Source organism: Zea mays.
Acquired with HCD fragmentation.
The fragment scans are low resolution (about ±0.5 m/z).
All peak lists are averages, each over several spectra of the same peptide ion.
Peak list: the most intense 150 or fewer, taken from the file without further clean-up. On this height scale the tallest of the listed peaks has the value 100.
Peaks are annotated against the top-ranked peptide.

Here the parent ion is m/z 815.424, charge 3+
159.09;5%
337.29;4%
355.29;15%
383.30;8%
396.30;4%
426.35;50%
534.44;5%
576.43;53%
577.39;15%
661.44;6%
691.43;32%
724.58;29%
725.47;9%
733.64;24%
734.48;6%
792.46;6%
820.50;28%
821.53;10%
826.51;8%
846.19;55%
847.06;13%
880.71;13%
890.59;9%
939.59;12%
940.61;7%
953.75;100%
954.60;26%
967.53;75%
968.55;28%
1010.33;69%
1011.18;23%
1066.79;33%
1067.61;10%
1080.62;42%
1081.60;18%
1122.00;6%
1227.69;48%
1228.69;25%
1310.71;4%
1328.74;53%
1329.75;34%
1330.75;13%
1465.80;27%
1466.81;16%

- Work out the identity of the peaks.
    337.29 y7-H2O^2+
  426.35 b4
  576.43 y6
  577.39 y6 isotope
  691.43 y7
  724.58 y13-H2O^2+
  733.64 y13^2+
  820.50 y8
  821.53 y8 isotope
  846.19 y15^2+
  880.71 y16-H2O^2+
  953.75 y18^2+
  967.53 y9
  968.55 y9 isotope
  1010.33 y19^2+
  1066.79 y20^2+
  1080.62 y10
  1081.60 y10 isotope
  1227.69 y11
  1228.69 y11 isotope
  1310.71 y12-H2O
  1328.74 y12
  1329.75 y12 isotope
  1465.80 y13
  1466.81 y13 isotope

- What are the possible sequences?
  #1 ALQLIGASPQHTFIFEDSASGVR: very strong

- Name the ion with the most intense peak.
  The signal at m/z 953.75 corresponds to y18^2+, namely the last 18 residues (GASPQHTFIFEDSASGVR), charge 2+.

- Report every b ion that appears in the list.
  b4.